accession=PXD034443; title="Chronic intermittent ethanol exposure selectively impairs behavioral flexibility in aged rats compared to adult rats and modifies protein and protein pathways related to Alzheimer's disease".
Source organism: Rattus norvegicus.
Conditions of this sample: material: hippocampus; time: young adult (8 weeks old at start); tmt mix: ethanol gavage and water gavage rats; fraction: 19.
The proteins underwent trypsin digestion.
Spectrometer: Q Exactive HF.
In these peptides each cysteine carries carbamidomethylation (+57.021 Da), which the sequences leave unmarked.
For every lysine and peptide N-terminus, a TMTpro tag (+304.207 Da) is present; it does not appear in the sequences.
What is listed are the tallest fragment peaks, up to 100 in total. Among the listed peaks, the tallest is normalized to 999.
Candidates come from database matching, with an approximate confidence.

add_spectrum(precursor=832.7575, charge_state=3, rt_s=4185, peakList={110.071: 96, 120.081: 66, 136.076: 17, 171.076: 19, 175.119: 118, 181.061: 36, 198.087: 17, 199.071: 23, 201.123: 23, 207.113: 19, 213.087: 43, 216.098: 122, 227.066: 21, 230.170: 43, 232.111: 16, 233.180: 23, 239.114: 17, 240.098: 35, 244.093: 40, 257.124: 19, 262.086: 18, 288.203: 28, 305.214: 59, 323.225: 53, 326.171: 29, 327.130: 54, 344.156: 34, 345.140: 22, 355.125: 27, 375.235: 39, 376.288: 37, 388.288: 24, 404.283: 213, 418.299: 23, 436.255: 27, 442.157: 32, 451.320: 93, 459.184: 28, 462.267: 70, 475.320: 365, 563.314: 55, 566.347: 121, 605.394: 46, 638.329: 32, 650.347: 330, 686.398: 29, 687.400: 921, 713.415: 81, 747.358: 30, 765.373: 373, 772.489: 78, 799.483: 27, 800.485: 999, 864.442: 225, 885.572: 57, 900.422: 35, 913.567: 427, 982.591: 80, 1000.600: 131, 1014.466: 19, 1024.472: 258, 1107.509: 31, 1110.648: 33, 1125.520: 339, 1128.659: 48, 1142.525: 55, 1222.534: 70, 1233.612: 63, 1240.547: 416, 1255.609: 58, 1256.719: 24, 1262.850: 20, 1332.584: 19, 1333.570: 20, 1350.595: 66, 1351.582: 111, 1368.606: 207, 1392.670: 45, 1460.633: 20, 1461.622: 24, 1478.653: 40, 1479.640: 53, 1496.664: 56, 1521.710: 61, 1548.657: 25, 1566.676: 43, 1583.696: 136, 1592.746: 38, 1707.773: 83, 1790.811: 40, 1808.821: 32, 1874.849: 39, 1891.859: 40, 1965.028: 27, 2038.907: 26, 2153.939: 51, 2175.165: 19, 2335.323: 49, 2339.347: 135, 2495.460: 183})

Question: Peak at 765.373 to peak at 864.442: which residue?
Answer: A gap of 99.069 fits valine (V), residue mass 99.068.

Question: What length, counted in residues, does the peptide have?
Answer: Length: 20 residues.

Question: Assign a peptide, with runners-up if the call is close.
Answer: VAPDLISQQDTCVDSTSSLR
Reliability: 0.99

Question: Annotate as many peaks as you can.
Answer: 175.119 -> y1 | 288.203 -> y2 | 375.235 -> y3 | 462.267 -> y4 | 563.314 -> y5 | 650.347 -> y6 | 765.373 -> y7 | 864.442 -> y8 | 1024.472 -> y9 | 1125.520 -> y10 | 1240.547 -> y11 | 1368.606 -> y12 | 1496.664 -> y13 | 1583.696 -> y14 | 404.283 -> b1 | 475.320 -> b2 | 687.400 -> b4 | 800.485 -> b5 | 913.567 -> b6 | 1000.600 -> b7 | 1128.659 -> b8 | 1256.719 -> b9 | 747.358 -> y7-18 | 1107.509 -> y10-18 | 1222.534 -> y11-18 | 1350.595 -> y12-18 | 1351.582 -> y12-17 | 1478.653 -> y13-18 | 1479.640 -> y13-17 | 1566.676 -> y14-17 | 982.591 -> b7-18 | 1110.648 -> b8-18 | 376.288 -> a1 | 772.489 -> a5 | 885.572 -> a6 | 198.087 -> internal-SQ-18 | 201.123 -> internal-IS | 213.087 -> internal-PD | 216.098 -> internal-SQ | 244.093 -> internal-QD | 257.124 -> internal-QQ | 262.086 -> internal-TC | 326.171 -> internal-PDL | 327.130 -> internal-QDT-18 | 344.156 -> internal-SQQ | 345.140 -> internal-QDT | 459.184 -> internal-SQQD | 305.214 -> cleaved tag

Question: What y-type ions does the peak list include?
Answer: y1, y2, y3, y4, y5, y6, y7, y8, y9, y10, y11, y12, y13 and y14.